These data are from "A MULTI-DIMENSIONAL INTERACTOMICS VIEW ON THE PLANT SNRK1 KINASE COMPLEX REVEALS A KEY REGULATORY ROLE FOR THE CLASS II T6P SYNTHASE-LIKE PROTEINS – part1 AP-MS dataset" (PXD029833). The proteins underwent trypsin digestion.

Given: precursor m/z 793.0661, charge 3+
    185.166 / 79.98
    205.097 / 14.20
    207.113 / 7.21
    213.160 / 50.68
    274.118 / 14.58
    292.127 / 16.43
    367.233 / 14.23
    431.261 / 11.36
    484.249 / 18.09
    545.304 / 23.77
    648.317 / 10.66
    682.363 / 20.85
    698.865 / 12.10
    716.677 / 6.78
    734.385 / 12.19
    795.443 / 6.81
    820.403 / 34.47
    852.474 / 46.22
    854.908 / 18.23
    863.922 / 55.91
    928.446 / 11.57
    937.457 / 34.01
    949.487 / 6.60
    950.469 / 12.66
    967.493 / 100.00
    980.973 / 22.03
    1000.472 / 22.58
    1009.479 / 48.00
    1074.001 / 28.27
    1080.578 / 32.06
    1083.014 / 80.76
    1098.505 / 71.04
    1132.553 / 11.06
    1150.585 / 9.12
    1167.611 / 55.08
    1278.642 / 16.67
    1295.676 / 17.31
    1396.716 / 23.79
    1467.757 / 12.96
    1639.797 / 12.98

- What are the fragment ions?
  431.26 y4, 545.30 y5, 682.36 y6, 795.44 y7, 852.47 y8, 967.49 y9, 484.25 y9++, 1080.58 y10, 1167.61 y11, 1295.68 y12, 1396.72 y13, 698.87 y13++, 1467.76 y14, 734.39 y14++, 1639.80 y16, 820.40 y16++, 863.92 y17++, 937.46 y18++, 980.97 y19++, 1009.48 y20++, 1083.01 y21++, 1132.55 y22++, 213.16 b2, 950.47 y9-NH3, 1150.59 y11-NH3, 1278.64 y12-NH3, 854.91 y17-H2O++, 928.45 y18-H2O++, 1000.47 y20-H2O++, 1074.00 y21-H2O++, 185.17 a2, 205.10 internal FG, 274.12 internal FGS-H2O, 292.13 internal FGS

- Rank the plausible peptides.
  1) LVFGSFSGDATQSLN(deam)GLHNGNLK (very strong, 99%)

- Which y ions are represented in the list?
  y4, y5, y6, y7, y8, y9, y10, y11, y12, y13, y14, y16, y17, y18, y19, y20, y21 and y22.